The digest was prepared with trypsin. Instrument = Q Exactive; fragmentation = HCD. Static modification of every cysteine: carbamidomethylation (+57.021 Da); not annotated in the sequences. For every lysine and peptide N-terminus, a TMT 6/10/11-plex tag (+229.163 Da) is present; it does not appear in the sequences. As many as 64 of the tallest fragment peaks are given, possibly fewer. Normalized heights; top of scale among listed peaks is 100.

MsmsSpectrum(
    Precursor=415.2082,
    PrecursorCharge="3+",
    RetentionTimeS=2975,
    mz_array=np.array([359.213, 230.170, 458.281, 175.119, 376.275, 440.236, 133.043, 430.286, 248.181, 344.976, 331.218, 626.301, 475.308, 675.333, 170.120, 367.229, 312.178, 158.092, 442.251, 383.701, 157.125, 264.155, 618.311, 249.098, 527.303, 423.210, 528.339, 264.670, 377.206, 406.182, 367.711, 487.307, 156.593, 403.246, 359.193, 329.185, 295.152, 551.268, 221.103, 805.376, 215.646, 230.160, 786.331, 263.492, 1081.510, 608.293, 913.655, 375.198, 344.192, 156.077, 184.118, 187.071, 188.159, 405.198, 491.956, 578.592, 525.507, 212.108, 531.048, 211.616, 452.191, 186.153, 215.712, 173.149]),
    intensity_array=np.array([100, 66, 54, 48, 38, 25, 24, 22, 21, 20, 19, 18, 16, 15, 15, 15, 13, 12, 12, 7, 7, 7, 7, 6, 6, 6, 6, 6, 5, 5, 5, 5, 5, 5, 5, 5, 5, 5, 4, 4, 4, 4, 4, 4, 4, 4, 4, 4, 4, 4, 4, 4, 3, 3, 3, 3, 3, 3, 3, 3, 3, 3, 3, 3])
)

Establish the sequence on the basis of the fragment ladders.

In neutral form, the 3+ precursor at m/z 415.2082 has a mass of 1242.603 Da.

The y ladder begins at 19.018 (water plus a proton) and is read from the C-terminus:
y1 175.119: +156.101 = R
y2 312.178: +137.059 = H
y3 440.236: +128.058 = Q
y 626.301: +186.065 = a gap that fits W, or A + D, or E + G (order open)
y 786.331: +160.030 = C(+57.02)
Gap between the last y ion and the whole peptide (MH+): 457.28 = a gap that fits D + L/I, or E + V, after taking off the terminal +229.16 (order open)

b ions in order from the N-terminus, measured from a proton (1.007):
b1 359.213: +358.206 = E with the terminal +229.16
b2 458.281: +99.068 = V
b3 618.311: +160.030 = C(+57.02)
b4 675.333: +57.022 = G

Joining the ladders at b 675.333 and y 440.236: 129.05 = E

Calculated mass 1242.598 Da; matched peptide EVCGEQHR.

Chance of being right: 0.99
Peak identities:
m/z 175.119: y1
m/z 312.178: y2
m/z 156.593: y2++
m/z 440.236: y3
m/z 626.301: y5
m/z 786.331: y6
m/z 359.213: b1
m/z 458.281: b2
m/z 618.311: b3
m/z 675.333: b4
m/z 158.092: y1-NH3
m/z 295.152: y2-NH3
m/z 423.210: y3-NH3
m/z 212.108: y3-NH3++
m/z 551.268: y4-H2O
m/z 608.293: y5-H2O
m/z 331.218: a1
m/z 430.286: a2
m/z 187.071: int GE
m/z 452.191: int GEQH
m/z 133.043: immonium C(cam)
m/z 230.170: intact tag